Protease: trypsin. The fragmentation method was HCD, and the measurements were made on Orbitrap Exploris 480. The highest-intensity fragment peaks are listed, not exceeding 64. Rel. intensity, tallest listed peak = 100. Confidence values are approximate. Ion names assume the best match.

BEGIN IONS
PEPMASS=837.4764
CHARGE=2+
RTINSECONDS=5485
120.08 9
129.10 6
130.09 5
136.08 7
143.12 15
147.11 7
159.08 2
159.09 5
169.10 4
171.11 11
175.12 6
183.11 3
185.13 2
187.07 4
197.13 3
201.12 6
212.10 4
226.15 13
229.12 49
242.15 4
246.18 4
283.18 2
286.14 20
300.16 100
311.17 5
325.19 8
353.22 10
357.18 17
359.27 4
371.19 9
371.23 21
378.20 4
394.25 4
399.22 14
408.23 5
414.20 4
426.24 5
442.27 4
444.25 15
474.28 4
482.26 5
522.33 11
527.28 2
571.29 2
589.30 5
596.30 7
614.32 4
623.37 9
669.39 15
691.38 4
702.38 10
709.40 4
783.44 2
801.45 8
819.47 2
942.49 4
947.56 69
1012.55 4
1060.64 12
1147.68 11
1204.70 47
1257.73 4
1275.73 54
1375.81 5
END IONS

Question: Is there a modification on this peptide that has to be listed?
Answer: No, nothing to report.

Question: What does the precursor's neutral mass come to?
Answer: 1672.938 Da = 2 × (m/z − 1.00728).

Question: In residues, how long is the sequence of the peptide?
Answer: Residues: 16.

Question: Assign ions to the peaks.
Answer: 147.11 [y1], 246.18 [y2], 359.27 [y3], 522.33 [y4], 623.37 [y5], 947.56 [y8], 474.28 [y8 2+], 1060.64 [y9], 1147.68 [y10], 1204.70 [y11], 1275.73 [y12], 229.12 [b2], 300.16 [b3], 399.22 [b4], 527.28 [b6], 614.32 [b7], 129.10 [y1-H2O], 130.09 [y1-NH3], 1257.73 [y12-H2O], 596.30 [b7-H2O], 709.40 [b8-H2O], 201.12 [a2], 371.23 [a4], 143.12 [int(AV-CO)], 159.08 [int(DA-CO)], 171.11 [int(AV)], 187.07 [int(DA)], 212.10 [int(PN)], 242.15 [int(AVA)], 286.14 [int(DAV)], 325.19 [int(LPN)], 357.18 [int(DAVA)], 378.20 [int(LTY)], 426.24 [int(PNLT)], 589.30 [int(PNLTY)], 702.38 [int(PNLTYL)], 136.08 [immonium Y]

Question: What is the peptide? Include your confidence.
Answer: LDAVAGSLPNLTYLVK
Probability: 99%